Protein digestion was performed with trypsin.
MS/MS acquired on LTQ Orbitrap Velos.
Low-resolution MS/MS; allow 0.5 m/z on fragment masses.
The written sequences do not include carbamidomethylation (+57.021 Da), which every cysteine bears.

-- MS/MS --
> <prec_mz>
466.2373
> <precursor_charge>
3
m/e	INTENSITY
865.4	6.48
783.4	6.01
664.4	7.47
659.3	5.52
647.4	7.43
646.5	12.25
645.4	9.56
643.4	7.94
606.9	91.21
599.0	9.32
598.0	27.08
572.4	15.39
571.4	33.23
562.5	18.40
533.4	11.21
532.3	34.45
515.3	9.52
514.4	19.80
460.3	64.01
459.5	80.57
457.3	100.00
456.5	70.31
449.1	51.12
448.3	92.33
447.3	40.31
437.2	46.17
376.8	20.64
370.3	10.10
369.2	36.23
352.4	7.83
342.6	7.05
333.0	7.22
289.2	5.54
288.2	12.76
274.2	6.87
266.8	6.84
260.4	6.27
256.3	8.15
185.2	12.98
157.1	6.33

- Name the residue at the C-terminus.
  R (arginine).

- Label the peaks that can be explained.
  369.2 = y(3), 532.3 = y(4), 266.8 = y(4)²⁺, 645.4 = y(5), 571.4 = y(10)²⁺, 606.9 = y(11)²⁺, 437.2 = y(12)³⁺, 185.2 = b(2), 256.3 = b(3), 376.8 = b(8)²⁺, 865.4 = b(9), 562.5 = y(10)-H2O²⁺, 598.0 = y(11)-H2O²⁺, 646.5 = y(12)-H2O²⁺, 514.4 = y(9)²⁺ or y(4)-H2O, 533.4 = y(4) iso1

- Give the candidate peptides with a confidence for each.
  SPANASHSLYPPR
Assignment confidence: 99%